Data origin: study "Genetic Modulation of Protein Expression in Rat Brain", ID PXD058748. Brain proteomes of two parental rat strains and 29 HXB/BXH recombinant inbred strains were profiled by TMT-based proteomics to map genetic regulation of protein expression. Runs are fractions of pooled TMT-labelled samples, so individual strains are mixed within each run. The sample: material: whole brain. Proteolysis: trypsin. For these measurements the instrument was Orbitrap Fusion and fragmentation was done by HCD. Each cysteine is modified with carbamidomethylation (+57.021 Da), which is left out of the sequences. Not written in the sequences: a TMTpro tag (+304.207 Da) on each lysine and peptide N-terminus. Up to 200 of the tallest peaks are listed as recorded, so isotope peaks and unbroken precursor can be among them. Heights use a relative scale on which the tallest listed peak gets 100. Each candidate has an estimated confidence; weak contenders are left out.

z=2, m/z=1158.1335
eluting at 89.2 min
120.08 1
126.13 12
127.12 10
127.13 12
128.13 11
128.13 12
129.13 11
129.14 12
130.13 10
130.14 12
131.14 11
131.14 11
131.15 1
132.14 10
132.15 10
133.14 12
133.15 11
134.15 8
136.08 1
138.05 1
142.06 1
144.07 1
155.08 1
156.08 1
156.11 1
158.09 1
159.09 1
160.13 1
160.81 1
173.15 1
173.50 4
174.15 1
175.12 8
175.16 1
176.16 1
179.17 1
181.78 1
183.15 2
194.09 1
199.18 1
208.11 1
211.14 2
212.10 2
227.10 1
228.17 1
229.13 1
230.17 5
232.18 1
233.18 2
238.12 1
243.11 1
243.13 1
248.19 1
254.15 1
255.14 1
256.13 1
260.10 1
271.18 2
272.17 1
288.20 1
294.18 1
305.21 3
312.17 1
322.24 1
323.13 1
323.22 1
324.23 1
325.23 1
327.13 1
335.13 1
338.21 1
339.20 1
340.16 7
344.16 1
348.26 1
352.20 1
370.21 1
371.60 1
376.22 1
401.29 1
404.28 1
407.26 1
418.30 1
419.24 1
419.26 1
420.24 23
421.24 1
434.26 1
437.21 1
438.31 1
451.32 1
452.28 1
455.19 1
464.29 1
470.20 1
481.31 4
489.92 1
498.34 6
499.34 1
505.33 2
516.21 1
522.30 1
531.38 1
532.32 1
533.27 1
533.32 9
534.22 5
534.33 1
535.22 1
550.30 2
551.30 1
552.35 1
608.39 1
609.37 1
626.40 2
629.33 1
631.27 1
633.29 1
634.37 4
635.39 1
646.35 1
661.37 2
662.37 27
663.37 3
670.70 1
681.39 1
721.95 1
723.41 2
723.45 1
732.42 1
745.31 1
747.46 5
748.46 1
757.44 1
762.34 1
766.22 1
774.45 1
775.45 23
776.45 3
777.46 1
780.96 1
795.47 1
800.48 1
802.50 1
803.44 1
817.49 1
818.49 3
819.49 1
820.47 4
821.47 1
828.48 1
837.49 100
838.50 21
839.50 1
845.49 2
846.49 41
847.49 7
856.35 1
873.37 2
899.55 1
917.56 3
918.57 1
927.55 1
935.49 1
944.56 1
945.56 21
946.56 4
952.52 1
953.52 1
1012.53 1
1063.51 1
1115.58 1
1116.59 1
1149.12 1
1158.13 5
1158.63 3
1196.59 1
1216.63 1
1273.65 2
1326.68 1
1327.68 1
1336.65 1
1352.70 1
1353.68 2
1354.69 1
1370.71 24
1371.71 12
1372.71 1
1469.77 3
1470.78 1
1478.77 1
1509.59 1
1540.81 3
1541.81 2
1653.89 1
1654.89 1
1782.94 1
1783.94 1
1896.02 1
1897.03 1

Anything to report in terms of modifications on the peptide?
No, nothing to report.

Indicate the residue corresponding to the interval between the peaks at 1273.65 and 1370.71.
Subtraction gives 97.06, which matches the residue mass of proline (P) (97.05).

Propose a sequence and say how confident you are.
DLELAVPGTYDPNQPIIR
Match confidence: 99%
Next best: -

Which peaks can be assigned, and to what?
837.49 = y7 | 846.49 = b5 | 662.37 = b3 | 1370.71 = y12 | 775.45 = b4 | 420.24 = b1 | 838.50 = y7 13C | 945.56 = b6 | 128.13 = reporter | 130.14 = reporter | 127.13 = reporter | 1371.71 = y12 13C | 129.14 = reporter | 126.13 = reporter | 133.14 = reporter | 131.14 = reporter | 131.14 = reporter | 129.13 = reporter | 128.13 = reporter | 133.15 = reporter | 130.13 = reporter | 132.15 = reporter | 127.12 = reporter | 132.14 = reporter | 533.32 = b2 | 175.12 = y1 | 134.15 = reporter | 847.49 = b5 13C | 340.16 = internal PNQ | 498.34 = y4 | 534.22 = internal PGTYD | 1158.13 = precursor^2 | 747.46 = a4 | 820.47 = y7-NH3 | 481.31 = y4-NH3 | 946.56 = b6 13C | 634.37 = a3 | 917.56 = a6 | 818.49 = a5 | 305.21 = intact tag | 1158.63 = precursor^2 13C | 776.45 = b4 13C | 663.37 = b3 13C | 1540.81 = y14 | 1469.77 = y13 | 505.33 = a2 | 626.40 = y5 | 271.18 = y2-NH3 | 1353.68 = y12-NH3 | 211.14 = internal PI | 550.30 = internal PNQPI | 183.15 = internal PI-CO | 723.41 = y6-NH3 | 1541.81 = y14 13C | 212.10 = internal PN | 1273.65 = y11 | 1653.89 = y15 | 421.24 = b1 13C | 1896.02 = y17 | 288.20 = y2 | 1478.77 = b11 | 324.23 = internal PII | 828.48 = b5-H2O | 952.52 = y8 | 1470.78 = y13 13C | 256.13 = internal PGT | 1654.89 = y15 13C | 819.49 = a5 13C | 1782.94 = y16 | 927.55 = b6-H2O | 609.37 = y5-NH3 | 158.09 = y1-NH3 | 1115.58 = y9 | 339.20 = internal QPI | 918.57 = a6 13C | 437.21 = internal PNQP | 1354.69 = y12-NH3 13C | 1897.03 = y17 13C | 748.46 = a4 13C | 499.34 = y4 13C | 455.19 = internal DPNQ | 243.11 = internal NQ | 1783.94 = y16 13C | 238.12 = internal PGT-H2O | 821.47 = y7-NH3 13C | 953.52 = y8 13C | 1216.63 = y10 | 757.44 = b4-H2O | 1352.70 = y12-H2O | 935.49 = y8-NH3 | 839.50 = y7 13C2 | 534.33 = b2 13C | 452.28 = internal QPII | 136.08 = immonium Y | 777.46 = b4 13C2 | 535.22 = internal PGTYD 13C | 325.23 = internal PII 13C | 243.13 = internal LE | 1149.12 = precursor-H2O^2 | 155.08 = internal PG | 1372.71 = y12 13C2 | 1116.59 = y9 13C | 551.30 = internal PNQPI 13C | 631.27 = internal PGTYDP | 254.15 = internal VPG | 401.29 = y3 | 327.13 = internal DPN | 131.15 = reporter

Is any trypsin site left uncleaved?
Count: 0.

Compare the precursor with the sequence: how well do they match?
The error is +1.3 ppm, given a calculated m/z of 1158.1320.

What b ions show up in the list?
b1, b2, b3, b4, b5, b6 and b11.